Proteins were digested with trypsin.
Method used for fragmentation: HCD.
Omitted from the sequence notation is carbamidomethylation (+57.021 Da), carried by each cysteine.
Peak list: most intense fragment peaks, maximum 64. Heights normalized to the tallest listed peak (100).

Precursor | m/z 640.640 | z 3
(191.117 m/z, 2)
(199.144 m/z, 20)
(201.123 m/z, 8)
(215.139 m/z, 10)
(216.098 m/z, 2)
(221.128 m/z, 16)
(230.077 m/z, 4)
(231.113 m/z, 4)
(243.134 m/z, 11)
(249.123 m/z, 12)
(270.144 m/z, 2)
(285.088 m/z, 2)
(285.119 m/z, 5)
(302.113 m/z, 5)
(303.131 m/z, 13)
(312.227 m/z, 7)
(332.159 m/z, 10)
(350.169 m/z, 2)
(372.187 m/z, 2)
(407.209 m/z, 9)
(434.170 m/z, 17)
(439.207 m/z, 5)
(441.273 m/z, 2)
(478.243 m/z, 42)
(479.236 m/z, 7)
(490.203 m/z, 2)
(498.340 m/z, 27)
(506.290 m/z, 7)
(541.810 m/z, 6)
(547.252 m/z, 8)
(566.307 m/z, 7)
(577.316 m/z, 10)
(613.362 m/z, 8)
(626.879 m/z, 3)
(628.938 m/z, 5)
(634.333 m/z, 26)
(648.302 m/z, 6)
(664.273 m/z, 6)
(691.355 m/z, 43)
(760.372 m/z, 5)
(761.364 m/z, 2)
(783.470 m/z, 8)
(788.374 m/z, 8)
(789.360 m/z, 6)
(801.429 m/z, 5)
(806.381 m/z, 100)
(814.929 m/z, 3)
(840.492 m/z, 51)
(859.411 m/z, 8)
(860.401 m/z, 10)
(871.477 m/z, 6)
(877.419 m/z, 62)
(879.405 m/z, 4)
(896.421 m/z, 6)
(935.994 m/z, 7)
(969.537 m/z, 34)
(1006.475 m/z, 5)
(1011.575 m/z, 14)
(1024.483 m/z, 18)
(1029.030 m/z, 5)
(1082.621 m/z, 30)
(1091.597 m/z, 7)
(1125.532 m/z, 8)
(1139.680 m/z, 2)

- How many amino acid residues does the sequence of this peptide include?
  Residue count: 18.

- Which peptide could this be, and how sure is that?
  SSQMITFTFAN(deam)GGVATMR, 99%

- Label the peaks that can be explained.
  407.209 = y_3 | 478.243 = y_4 | 577.316 = y_5 | 634.333 = y_6 | 691.355 = y_7 | 806.381 = y_8 | 877.419 = y_9 | 439.207 = y_9++ | 1024.483 = y_10 | 1125.532 = y_11 | 303.131 = b_3 | 434.170 = b_4 | 547.252 = b_5 | 648.302 = b_6 | 896.421 = b_8 | 231.113 = y_4-NH3++ | 788.374 = y_8-H2O | 789.360 = y_8-NH3 | 859.411 = y_9-H2O | 860.401 = y_9-NH3 | 1006.475 = y_10-H2O | 285.119 = b_3-H2O | 215.139 = internal-IT | 216.098 = internal-SQ | 221.128 = internal-TF-CO | 230.077 = internal-N(deam)GG | 249.123 = internal-TF | 332.159 = internal-TFT-H2O | 350.169 = internal-TFT

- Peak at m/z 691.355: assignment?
  The m/z 691.355 peak is y_7, meaning the last 7 residues (GGVATMR), charge 1+.